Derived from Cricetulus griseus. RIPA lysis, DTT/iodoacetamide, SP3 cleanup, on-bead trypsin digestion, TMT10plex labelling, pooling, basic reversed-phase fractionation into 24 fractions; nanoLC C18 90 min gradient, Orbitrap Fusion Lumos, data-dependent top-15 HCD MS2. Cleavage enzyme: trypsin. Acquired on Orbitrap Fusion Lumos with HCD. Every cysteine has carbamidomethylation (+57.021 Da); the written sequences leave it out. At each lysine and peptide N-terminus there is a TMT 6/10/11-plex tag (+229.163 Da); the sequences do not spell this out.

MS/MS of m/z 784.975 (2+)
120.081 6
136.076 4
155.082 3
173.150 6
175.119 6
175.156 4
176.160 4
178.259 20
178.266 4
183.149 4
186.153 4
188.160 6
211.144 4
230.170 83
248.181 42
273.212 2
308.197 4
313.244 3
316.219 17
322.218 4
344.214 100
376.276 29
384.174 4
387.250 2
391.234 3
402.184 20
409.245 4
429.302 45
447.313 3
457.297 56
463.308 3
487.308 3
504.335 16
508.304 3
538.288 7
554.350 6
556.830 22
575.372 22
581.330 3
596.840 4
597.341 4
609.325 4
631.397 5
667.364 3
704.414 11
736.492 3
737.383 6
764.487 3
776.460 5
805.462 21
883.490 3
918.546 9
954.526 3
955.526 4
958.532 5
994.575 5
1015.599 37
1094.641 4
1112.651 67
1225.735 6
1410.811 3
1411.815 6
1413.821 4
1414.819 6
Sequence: NLPPLTEAQK
How sure: high
Elemental formula: C65[13C]8H123N15[15N]2O20
Calculated mass: 1567.9339 Da
Share of listed intensity explained: 74%
Bond coverage: 9 of 9
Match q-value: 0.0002
Protein's organism: Cricetulus griseus
Measured neutral mass: 1567.935 Da
Order not fixed by the main ion series: none
Interpreted peaks: int LP-CO 183.149; int LP 211.144; whole tag 230.170; int LPP 308.197; a1 316.219; b1 344.214; y1 376.276; int PPLT 409.245; a2 429.302; b2 457.297; y2-NH3 487.308; y2 504.335; y7^2 508.304; int PPLTE 538.288; b3 554.350; y8^2 556.830; y3 575.372; int PPLTEA 609.325; y4 704.414; a5 736.492; b5 764.487; precursor-NH3^2 776.460; y5 805.462; y6 918.546; b7 994.575; y7 1015.599; y8-H2O 1094.641; y8 1112.651; y9 1225.735